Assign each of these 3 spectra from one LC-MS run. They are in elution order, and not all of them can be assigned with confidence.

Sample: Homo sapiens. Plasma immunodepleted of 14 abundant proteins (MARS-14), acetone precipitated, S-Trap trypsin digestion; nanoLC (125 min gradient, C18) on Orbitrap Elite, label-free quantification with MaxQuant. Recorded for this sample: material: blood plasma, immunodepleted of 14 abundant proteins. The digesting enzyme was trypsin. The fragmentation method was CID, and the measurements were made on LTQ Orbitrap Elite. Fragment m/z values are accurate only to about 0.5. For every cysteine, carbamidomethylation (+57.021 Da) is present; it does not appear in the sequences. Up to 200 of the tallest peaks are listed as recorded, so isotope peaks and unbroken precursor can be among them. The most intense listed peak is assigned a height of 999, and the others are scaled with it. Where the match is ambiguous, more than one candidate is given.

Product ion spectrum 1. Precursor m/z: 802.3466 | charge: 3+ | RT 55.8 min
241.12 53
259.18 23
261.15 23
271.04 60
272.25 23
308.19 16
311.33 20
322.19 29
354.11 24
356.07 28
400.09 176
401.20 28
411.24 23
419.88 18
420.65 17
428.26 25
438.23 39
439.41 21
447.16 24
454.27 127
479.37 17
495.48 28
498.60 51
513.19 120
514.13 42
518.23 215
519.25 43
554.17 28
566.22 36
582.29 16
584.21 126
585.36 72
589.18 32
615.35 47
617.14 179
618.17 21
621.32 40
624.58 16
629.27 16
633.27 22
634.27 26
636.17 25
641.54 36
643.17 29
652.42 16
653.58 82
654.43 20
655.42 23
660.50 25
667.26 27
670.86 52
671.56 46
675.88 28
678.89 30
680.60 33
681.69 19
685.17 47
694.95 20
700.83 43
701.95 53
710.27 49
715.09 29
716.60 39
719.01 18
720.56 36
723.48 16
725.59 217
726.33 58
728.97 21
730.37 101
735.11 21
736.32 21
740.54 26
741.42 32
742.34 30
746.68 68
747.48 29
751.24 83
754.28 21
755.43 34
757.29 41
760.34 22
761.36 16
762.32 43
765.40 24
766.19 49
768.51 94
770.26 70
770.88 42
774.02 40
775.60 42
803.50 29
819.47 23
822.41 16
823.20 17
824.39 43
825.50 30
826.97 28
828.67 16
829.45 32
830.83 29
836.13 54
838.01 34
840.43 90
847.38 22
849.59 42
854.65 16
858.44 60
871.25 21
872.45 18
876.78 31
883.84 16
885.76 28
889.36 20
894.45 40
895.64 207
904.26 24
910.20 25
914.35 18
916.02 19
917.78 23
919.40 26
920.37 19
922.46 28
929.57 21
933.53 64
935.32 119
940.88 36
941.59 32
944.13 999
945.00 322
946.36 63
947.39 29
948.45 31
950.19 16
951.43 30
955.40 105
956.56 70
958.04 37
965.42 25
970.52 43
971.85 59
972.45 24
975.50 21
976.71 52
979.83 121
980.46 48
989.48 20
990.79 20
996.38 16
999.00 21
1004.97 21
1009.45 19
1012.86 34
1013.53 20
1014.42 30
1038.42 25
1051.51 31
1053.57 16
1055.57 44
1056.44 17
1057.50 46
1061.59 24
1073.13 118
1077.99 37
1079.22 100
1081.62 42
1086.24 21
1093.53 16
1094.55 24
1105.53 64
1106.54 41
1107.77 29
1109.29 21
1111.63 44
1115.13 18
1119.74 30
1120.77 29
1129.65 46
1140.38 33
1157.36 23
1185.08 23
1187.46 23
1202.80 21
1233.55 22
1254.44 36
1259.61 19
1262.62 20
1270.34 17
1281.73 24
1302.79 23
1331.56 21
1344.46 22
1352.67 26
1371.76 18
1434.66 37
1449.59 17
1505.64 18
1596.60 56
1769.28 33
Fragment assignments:
ion	m/z
y17^2+	944.13
y13^2+	725.59
b5	518.23
y16^2+	895.64
y5	617.14
y4	454.27
y18^2+	979.83
y17-NH3^2+ or y17-H2O^2+	935.32
b9	955.40
y6	730.37
b8	840.43
b9 isotope	956.56
y10	1105.53
y8	858.44
b6	615.35
b5 isotope	519.25
y10 isotope	1106.54
b4	447.16
b2	261.15
y11^2+	633.27
y5 isotope	618.17
y13	1449.59
ID: M[Oxidation]LADAPPQDPSCCSGALYYGSK via the M+1 peak [high]

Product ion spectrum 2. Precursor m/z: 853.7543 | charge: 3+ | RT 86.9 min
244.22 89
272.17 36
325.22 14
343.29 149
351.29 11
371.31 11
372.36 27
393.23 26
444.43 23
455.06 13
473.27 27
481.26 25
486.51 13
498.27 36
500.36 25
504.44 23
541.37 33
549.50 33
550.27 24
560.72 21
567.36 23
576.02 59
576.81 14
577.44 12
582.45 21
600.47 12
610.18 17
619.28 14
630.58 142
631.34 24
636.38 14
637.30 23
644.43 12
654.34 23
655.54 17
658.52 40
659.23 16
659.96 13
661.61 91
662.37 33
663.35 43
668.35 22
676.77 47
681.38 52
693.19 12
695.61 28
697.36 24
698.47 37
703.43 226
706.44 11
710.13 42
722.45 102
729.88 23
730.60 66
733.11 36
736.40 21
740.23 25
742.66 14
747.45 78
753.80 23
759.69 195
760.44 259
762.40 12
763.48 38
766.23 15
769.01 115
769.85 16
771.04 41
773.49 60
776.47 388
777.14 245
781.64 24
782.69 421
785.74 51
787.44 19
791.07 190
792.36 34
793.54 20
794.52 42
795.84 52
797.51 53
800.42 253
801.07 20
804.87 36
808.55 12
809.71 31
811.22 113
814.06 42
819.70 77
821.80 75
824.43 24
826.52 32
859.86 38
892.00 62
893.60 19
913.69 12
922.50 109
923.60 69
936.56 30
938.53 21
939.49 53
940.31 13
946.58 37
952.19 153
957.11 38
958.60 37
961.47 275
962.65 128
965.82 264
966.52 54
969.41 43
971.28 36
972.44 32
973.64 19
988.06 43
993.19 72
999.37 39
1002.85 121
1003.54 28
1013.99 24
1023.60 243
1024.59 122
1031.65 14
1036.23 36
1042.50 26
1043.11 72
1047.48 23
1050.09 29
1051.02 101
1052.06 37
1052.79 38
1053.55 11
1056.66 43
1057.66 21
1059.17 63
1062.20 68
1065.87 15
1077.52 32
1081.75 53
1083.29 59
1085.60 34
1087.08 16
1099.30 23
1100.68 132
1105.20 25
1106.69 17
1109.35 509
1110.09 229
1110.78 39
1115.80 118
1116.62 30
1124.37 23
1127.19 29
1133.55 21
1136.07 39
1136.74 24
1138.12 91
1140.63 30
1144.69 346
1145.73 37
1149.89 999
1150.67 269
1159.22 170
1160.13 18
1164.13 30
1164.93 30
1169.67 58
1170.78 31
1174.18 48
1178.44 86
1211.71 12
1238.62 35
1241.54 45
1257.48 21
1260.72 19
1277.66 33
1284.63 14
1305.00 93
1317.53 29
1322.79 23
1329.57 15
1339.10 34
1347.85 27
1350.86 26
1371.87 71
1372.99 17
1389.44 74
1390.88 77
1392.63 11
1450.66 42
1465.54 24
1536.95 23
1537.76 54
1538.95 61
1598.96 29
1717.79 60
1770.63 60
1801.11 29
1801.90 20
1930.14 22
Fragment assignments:
ion	m/z
b21-H2O^2+	1149.89
b20^2+	1109.35
y21^3+	782.69
y21-H2O^3+	776.47
b10	961.47
b18^2+	965.82
y8	1023.60
y13-H2O^2+	791.07
y3	343.29
y5	630.58
b10 isotope	962.65
y8 isotope	1024.59
y20-H2O^2+	1115.80
b15^2+	769.01
y7	922.50
y2	244.22
y7 isotope	923.60
y13	1598.96
b6	567.36
y4	444.43
b7	654.34
ID: [Formyl]-SVPPSASHVAPTETFTYEWTVPK [moderate] or SVPPS[Formyl]ASHVAPTETFTYEWTVPK [very low] or SVPPSAS[Formyl]HVAPTETFTYEWTVPK [very low]

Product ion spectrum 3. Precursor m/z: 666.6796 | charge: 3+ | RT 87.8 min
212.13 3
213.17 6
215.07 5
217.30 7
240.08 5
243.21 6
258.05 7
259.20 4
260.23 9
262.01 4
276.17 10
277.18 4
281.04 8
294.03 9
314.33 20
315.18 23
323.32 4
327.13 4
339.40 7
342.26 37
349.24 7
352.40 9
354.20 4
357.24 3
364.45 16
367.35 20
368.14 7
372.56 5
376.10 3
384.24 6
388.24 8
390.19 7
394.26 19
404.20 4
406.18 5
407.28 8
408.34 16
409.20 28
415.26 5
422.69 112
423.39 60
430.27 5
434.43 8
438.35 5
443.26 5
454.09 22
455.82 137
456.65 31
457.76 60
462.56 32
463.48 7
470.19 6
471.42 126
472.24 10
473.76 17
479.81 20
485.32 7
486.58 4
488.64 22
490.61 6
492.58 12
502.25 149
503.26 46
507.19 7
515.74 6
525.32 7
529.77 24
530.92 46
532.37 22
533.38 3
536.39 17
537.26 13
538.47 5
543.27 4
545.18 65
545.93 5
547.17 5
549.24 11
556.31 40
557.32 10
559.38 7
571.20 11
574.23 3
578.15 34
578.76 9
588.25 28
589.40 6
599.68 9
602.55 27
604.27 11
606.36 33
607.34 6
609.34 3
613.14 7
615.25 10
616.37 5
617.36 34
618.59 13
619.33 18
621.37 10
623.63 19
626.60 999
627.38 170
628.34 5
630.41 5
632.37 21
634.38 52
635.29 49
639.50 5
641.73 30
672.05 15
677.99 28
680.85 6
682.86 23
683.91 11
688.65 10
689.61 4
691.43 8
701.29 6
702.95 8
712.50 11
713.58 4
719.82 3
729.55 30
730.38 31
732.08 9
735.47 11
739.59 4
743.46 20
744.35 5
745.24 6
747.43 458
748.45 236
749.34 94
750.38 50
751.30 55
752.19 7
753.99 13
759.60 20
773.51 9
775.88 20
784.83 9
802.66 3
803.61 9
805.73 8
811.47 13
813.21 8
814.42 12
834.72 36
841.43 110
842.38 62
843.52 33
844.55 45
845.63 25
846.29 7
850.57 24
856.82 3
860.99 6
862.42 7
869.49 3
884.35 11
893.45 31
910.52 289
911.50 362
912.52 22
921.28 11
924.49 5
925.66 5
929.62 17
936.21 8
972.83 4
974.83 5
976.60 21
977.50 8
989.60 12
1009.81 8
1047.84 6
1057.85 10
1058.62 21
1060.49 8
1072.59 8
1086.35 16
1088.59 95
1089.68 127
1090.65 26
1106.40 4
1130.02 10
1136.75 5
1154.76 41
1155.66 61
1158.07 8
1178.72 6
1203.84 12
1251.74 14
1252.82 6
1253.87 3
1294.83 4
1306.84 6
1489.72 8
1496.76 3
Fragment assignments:
ion	m/z
y11^2+	626.60
b7	747.43
y8	910.52
b7 isotope	748.45
y4	502.25
y8^2+	455.82
b9^2+	471.42
b8^2+	422.69
b10	1088.59
b6	634.38
y4 isotope	503.26
b8	844.55
a6	606.36
y8-NH3	893.45
b8 isotope	845.63
y14-H2O^2+	775.88
ID: KSDVGFLPPFPT[Dehydrated]LDPEEK [low] or KSDVGFLPPFPTLD[Dehydrated]PEEK [low]